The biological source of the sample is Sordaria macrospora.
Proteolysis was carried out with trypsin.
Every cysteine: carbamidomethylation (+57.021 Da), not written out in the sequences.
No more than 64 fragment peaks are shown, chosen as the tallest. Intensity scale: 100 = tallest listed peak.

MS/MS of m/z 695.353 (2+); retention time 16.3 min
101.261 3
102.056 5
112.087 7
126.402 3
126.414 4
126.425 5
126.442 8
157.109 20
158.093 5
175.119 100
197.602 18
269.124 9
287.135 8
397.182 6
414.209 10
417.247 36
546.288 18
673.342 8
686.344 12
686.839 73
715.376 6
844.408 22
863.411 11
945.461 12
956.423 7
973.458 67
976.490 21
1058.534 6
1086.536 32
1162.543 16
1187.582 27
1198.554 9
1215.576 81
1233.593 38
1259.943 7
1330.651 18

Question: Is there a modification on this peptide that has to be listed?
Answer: No modification to report.

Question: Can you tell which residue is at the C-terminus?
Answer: Arginine, R.

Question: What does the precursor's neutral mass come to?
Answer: The calculation (m/z − 1.00728) × 2 returns 1388.691 Da.

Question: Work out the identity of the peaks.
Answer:
175.119 y_1 +R
417.247 y_3 +LE
546.288 y_4 +E
863.411 y_7 +TSE
976.490 y_8 +L
1162.543 y_10 +GE
1233.593 y_11 +A
414.209 b_4
715.376 b_7 +LTS
844.408 b_8 +E
973.458 b_9 +E
1086.536 b_10 +L
1215.576 b_11 +E
157.109 y_1-H2O
158.093 y_1-NH3
287.135 y_2-NH3
397.182 b_4-NH3
956.423 b_9-NH3
1198.554 b_11-NH3
945.461 a_9
1187.582 a_11
686.344 prec-H2O^2+
686.839 prec-NH3^2+
102.056 imm(E)
112.087 imm(R-NH3)

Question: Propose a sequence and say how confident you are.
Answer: RAGELTSEELER
Confidence: near certain, 99%
Also possible: none close

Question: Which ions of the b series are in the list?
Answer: b4, b7, b8, b9, b10 and b11.

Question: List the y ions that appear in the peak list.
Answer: y1, y3, y4, y7, y8, y10 and y11.

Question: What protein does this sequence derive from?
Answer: 40S ribosomal protein S18 (SMACR_01909, A0A8S8ZZK7), residues 57 to 68.